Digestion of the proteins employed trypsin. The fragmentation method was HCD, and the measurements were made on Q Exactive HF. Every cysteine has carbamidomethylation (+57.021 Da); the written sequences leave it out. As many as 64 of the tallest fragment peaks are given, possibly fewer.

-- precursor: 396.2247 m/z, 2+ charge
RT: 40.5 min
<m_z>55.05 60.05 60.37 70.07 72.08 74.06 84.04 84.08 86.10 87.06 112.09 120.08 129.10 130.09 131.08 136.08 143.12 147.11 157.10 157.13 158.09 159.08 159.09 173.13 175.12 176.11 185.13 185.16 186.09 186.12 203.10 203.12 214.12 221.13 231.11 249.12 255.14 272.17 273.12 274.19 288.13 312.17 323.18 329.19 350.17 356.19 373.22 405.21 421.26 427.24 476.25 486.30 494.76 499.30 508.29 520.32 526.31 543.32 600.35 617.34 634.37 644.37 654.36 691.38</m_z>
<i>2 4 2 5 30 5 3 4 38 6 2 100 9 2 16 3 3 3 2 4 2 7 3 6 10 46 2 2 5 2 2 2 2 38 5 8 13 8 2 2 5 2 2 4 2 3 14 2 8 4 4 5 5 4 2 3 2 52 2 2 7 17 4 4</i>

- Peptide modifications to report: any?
  No.

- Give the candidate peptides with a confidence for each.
  FTGITPR
ID confidence: 0.99

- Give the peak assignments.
  * 120.08 = imm. F
* 543.32 = y5
* 221.13 = a2
* 86.10 = imm. L/I
* 644.37 = y6
* 131.08 = internal-TG-CO
* 373.22 = y3
* 255.14 = y2-NH3
* 175.12 = y1
* 249.12 = b2
* 272.17 = y2
* 159.08 = internal-TG
* 70.07 = imm. P
* 288.13 = b3-H2O
* 74.06 = imm. T
* 486.30 = y4
* 231.11 = b2-H2O
* 356.19 = y3-NH3
* 112.09 = imm. R-NH3
* 158.09 = y1-NH3